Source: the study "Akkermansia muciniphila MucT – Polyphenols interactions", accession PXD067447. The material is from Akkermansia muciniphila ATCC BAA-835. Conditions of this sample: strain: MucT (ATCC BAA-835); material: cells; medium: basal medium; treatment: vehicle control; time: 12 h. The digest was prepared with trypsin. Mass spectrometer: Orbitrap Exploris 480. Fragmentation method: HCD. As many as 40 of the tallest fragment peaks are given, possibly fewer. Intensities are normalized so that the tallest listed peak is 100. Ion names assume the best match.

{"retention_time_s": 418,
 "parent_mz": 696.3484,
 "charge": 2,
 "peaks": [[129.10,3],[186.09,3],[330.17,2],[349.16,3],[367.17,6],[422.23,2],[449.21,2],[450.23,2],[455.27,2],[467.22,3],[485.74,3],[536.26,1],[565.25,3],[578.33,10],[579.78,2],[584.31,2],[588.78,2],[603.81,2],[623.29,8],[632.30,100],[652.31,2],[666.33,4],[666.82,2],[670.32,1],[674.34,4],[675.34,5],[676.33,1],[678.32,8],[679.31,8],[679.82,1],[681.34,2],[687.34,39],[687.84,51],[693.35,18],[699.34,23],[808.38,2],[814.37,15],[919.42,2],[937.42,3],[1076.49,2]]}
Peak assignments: {"y(4)": 422.23, "y(5) +R": 578.33, "y(6) +D": 693.35, "y(7) +D": 808.38, "y(8) +E": 937.42, "y(10)(2+) +IR": 603.81, "b(2) +AN": 186.09, "b(4) +IR": 455.27, "b(5) +E": 584.31, "b(6) +D": 699.34, "b(7) +D": 814.37, "b(8)(2+) +R": 485.74, "b(9)(2+) +T": 536.26, "b(10)(2+) +S": 579.78, "b(11)(2+) +S": 623.29, "y(1)-H2O": 129.10, "y(6)-H2O": 675.34, "y(6)-NH3": 676.33, "y(9)-NH3": 1076.49, "y(11)-NH3(2+)": 652.31, "b(6)-H2O": 681.34, "parent-H2O(2+)": 687.34, "parent-NH3(2+)": 687.84}
Call: ANIREDDRTSSK - 99%
Mass error: +1.6 ppm; Share of listed intensity explained: 57%; Backbone bonds with an ion: 9 of 11; Protein match: DNA polymerase III subunit alpha (Amuc_0374, B2UNA1); Position in protein: 1072-1083; Taxon: Akkermansia muciniphila; Measured neutral mass: 1390.682 Da; Order not shown by the fragments: A1-N2, I3-R4